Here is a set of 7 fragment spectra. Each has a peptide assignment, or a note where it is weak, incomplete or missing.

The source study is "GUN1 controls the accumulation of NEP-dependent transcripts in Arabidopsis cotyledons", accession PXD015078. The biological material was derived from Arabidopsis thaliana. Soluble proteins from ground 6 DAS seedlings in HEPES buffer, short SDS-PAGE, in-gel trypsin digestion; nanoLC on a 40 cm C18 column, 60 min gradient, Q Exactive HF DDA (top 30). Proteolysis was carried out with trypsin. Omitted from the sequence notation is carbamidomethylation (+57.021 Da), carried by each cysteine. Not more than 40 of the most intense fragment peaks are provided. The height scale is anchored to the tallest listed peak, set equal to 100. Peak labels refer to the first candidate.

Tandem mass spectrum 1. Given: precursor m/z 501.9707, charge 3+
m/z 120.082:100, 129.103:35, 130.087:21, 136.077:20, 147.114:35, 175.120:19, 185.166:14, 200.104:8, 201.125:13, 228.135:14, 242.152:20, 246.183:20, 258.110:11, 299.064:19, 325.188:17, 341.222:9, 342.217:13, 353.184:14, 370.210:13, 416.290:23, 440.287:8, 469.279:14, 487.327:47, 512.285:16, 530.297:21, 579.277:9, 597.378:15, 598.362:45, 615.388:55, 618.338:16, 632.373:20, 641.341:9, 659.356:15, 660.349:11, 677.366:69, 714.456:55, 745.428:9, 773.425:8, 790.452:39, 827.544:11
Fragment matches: {"120.08": "immonium F", "129.10": "y1-18", "130.09": "y1-17", "147.11": "y1", "200.10": "internal QA", "228.14": "internal VQ", "242.15": "internal AGL", "246.18": "y2", "325.19": "b3-17", "341.22": "internal LVQ", "342.22": "b3", "370.21": "internal QAGL", "416.29": "y4", "487.33": "y5", "512.29": "b5-18", "530.30": "b5", "598.36": "y6-17", "615.39": "y6", "659.36": "b6-18", "677.37": "b6", "714.46": "y7", "773.43": "b7-17", "790.45": "b7", "827.54": "y8"}
Proposed peptide: KNVSTFLVQAGLVK (99%)

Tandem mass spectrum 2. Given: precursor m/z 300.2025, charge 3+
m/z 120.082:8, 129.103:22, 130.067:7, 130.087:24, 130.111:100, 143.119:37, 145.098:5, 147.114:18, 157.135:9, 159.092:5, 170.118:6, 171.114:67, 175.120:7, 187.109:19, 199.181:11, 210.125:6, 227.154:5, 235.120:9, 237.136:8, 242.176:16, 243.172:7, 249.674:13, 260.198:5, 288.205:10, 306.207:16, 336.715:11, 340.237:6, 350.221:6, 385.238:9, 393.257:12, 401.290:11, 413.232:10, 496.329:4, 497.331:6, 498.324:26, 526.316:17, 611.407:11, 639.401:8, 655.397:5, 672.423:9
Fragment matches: {"120.08": "immonium F", "129.10": "y1-18", "130.09": "y1-17", "147.11": "y1", "199.18": "a2", "243.17": "y2-17", "260.20": "y2", "336.72": "y5^2", "393.26": "y6^2", "611.41": "a5", "639.40": "b5", "655.40": "y5-17", "672.42": "y5"}
Proposed peptide: LIHKFIK (50%); LLHKFLK (50%)
Mass alone cannot separate the I and L versions.

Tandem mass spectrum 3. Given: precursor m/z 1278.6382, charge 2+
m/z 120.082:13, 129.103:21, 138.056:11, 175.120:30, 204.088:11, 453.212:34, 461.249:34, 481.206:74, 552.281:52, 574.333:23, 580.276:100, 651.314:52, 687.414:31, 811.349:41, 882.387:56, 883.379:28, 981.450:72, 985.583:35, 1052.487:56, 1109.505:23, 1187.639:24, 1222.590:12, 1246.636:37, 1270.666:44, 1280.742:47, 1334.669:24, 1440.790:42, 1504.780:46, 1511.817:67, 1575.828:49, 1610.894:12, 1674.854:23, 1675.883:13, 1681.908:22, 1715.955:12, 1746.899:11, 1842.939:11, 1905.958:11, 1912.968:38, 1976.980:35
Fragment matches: {"175.12": "y1", "453.21": "a4", "461.25": "y4", "481.21": "b4", "552.28": "a5", "574.33": "y5", "580.28": "b5", "651.31": "b6", "687.41": "y6", "811.35": "b7", "882.39": "b8", "981.45": "b9", "985.58": "y9", "1052.49": "b10", "1109.51": "b11", "1187.64": "y11", "1222.59": "b12", "1246.64": "parent-64^2", "1334.67": "y12", "1440.79": "y14-64", "1504.78": "y14", "1511.82": "y15-64", "1575.83": "y15", "1610.89": "y16-64", "1905.96": "y18", "1976.98": "y19"}
Proposed peptide: IDDHVACAVAGIM[Oxidation]SDANILINTAR (99%)

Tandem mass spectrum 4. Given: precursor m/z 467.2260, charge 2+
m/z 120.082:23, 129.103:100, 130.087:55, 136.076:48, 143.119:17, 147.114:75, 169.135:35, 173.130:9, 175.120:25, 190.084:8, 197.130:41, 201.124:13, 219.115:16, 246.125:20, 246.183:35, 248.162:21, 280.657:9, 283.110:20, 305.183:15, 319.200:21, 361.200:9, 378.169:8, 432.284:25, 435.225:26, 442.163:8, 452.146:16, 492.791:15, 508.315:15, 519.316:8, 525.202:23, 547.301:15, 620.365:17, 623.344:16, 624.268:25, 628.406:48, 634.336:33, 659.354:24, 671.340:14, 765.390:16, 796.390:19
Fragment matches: {"129.10": "y1-18", "130.09": "y1-17", "136.08": "immonium Y", "147.11": "y1", "246.18": "y2", "283.11": "a2", "378.17": "internal DYV", "435.23": "parent-64^2", "442.16": "internal YDY", "508.32": "y4", "525.20": "b4-64", "623.34": "y5", "624.27": "b5-64"}
Proposed peptide: M[Oxidation]YDYVVK (99%)

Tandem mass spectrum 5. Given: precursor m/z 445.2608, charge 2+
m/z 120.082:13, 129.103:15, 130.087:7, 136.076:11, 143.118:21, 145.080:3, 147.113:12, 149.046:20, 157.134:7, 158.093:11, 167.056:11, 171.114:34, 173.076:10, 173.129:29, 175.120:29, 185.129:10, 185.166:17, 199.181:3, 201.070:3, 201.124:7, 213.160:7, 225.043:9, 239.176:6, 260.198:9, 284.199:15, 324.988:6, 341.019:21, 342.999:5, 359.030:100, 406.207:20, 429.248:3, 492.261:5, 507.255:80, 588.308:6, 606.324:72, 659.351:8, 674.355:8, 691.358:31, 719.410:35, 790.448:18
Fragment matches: {"143.12": "a2", "157.13": "internal AI-28", "158.09": "y1-17", "171.11": "b2", "173.13": "internal VT-28", "175.12": "y1", "185.13": "internal AI", "185.17": "internal IV-28", "201.12": "internal VT", "213.16": "internal IV", "284.20": "b3", "406.21": "y4", "507.26": "y5", "588.31": "y6-18", "606.32": "y6", "719.41": "y7", "790.45": "y8"}
Proposed peptide: VAIVTGSSR (99%)

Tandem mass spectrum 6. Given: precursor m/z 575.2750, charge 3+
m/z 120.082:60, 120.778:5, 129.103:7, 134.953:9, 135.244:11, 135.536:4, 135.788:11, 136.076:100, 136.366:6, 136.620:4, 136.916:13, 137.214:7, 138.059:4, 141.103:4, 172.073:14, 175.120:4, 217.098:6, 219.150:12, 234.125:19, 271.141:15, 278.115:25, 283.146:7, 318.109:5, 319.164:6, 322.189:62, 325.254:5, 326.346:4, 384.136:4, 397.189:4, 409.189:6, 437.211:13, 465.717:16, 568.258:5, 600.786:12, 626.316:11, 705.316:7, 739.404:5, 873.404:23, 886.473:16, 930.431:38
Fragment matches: {"120.08": "immonium F", "136.08": "immonium Y", "172.07": "internal GN", "175.12": "y1", "271.14": "internal VGN", "278.12": "b3", "322.19": "y2", "384.14": "internal HMD", "465.72": "y8^2", "568.26": "y4", "600.79": "y11^2", "705.32": "y5", "873.40": "y7", "930.43": "y8"}
Proposed peptide: GGYFVGNVGPAHMDFR (99%)
Species: Arabidopsis thaliana

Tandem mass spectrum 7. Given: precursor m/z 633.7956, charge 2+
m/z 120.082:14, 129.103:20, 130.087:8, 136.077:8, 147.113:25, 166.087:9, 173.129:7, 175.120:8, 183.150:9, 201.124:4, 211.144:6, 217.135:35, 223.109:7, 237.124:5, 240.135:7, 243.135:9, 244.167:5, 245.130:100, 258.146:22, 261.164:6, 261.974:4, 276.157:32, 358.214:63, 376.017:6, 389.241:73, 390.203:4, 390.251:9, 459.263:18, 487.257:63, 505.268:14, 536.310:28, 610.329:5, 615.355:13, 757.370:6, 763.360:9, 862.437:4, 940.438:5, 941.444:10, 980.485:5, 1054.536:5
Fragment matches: {"120.08": "immonium F", "166.09": "y1", "223.11": "y2", "610.33": "b6", "757.37": "b7", "980.49": "b10-64"}
Proposed peptide: GARPEVM[Oxidation]TGEGF (90%)